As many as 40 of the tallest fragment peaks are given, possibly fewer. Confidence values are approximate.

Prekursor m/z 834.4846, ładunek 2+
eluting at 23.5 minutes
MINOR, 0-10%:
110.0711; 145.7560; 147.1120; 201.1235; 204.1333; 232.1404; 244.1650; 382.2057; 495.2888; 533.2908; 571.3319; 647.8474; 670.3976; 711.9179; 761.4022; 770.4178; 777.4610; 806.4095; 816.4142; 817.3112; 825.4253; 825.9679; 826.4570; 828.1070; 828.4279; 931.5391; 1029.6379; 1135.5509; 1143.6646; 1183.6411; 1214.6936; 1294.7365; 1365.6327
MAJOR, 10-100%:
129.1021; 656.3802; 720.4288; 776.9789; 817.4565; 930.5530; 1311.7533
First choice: DIKPANVIFVNGRPK
Confidence: confident, 99%
PTMs: none
Elemental formula: C76H126N22O20
Mass error: +1.7 ppm
Bonds covered: 11 of 14
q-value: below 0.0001
Species: Akkermansia muciniphila
Residues the ladder does not order: N6-V7, N11-R13
Fragment annotation: {"y1": 147.1120, "y2": 244.1650, "y5": 571.3319, "y6": 670.3976, "y7": 817.4565, "y8": 930.5530, "y10": 1143.6646, "y11": 1214.6936, "y12": 1311.7533, "y12 2+": 656.3802, "y13 2+": 720.4288, "y14 2+": 776.9789, "y1-H2O": 129.1021, "y12-NH3": 1294.7365, "y13-NH3 2+": 711.9179, "a2": 201.1235, "parent-NH3 2+": 825.9679, "internal-PANV": 382.2057, "internal-PANVI": 495.2888}

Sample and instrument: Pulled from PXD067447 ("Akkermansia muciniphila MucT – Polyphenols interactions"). In terms of species, the sample is from Akkermansia muciniphila ATCC BAA-835. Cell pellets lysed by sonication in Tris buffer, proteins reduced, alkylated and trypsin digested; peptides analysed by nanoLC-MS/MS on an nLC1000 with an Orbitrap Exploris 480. Recorded for this sample: strain: MucT (ATCC BAA-835); material: cells; medium: basal medium; treatment: vehicle control; time: 21 h. Digestion: trypsin. Instrument: Orbitrap Exploris 480 (fragmentation by HCD).